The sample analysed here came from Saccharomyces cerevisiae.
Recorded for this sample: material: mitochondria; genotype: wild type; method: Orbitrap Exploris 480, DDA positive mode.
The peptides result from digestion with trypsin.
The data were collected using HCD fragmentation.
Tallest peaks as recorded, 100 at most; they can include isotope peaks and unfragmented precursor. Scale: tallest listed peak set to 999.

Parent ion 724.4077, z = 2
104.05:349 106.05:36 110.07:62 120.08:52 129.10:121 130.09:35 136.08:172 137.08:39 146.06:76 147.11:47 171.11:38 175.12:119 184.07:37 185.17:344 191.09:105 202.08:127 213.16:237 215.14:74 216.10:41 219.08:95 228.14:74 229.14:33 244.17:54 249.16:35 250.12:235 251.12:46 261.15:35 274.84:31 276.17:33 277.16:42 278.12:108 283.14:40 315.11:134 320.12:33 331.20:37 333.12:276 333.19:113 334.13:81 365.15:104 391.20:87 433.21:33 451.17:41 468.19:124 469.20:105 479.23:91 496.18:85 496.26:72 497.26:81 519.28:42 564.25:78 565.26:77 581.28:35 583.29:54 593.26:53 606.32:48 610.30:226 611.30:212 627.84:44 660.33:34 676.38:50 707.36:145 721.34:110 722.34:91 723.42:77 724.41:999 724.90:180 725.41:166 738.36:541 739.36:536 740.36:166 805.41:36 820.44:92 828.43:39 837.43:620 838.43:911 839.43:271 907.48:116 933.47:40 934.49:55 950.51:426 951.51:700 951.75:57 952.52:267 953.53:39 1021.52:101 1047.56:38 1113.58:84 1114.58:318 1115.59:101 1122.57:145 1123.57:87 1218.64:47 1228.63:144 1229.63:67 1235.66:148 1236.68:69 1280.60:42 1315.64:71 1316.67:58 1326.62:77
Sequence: LVLTNSLTSSTSPK - firm, 99%
PTMs: none
Mass error: +5.4 ppm
Share of listed intensity explained: 21%
Source protein: MIOREX complex component 8 (MRX8, Q05473)
Species: Saccharomyces cerevisiae
Measured neutral mass: 1446.801 Da
Fragment annotation:
- 724.41: p^2+
- 185.17: a_2
- 213.16: b_2
- 1235.66: y_12
- 1122.57: y_11
- 707.36: y_7
- 129.10: y_1-H2O
- 907.48: y_9
- 1021.52: y_10
- 820.44: y_8
- 1123.57: y_11 13C
- 244.17: y_2
- 606.32: y_6
- 147.11: y_1
- 1218.64: y_12-NH3
- 519.28: y_5
- 331.20: y_3
- 130.09: y_1-NH3
Looks chimeric with: MSNYLVQNYGTR (2+, m/z 723.35): y_1 175.12, b_2 219.08, y_2 276.17, b_3 333.12, y_3 333.19, y_5 610.30, y_6 738.36, y_7 837.43, y_8 950.51, y_9 1113.58